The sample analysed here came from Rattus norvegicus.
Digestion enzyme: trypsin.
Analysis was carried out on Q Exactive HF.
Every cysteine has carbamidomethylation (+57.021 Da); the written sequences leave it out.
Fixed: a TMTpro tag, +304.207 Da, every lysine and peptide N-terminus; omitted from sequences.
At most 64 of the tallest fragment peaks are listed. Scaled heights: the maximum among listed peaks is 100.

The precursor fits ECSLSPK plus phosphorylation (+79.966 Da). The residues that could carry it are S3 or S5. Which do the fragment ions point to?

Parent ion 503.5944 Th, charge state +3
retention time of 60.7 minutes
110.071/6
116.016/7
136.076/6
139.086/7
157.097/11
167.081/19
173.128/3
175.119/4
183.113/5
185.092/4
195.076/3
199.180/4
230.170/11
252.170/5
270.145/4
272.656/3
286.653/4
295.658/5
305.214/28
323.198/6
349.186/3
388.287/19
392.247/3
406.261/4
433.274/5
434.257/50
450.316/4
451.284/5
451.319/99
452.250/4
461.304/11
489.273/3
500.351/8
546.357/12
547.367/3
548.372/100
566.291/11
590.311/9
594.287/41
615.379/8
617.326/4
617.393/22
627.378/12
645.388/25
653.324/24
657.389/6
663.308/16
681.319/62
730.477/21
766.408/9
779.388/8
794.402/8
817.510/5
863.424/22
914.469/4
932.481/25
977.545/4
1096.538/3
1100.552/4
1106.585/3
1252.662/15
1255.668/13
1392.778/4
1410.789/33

The modification resides on S5; written in full, ECSLS[Phospho]PK. S5 fits b3 at 681.319 and b4 at 794.402; the alternative, S3, fails to.

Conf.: 0.99
Identified fragments: 451.32 [y1], 548.37 [y2], 434.26 [b1], 594.29 [b2], 681.32 [b3], 794.40 [b4], 617.39 [y3-H3PO4], 349.19 [y3-H2O++], 730.48 [y4-H3PO4], 817.51 [y5-H3PO4], 977.55 [y6-H3PO4], 489.27 [y6-H3PO4++], 663.31 [b3-H2O], 863.42 [b5-H3PO4], 406.26 [a1], 566.29 [a2], 653.32 [a3], 766.41 [a4], 305.21 [intact tag]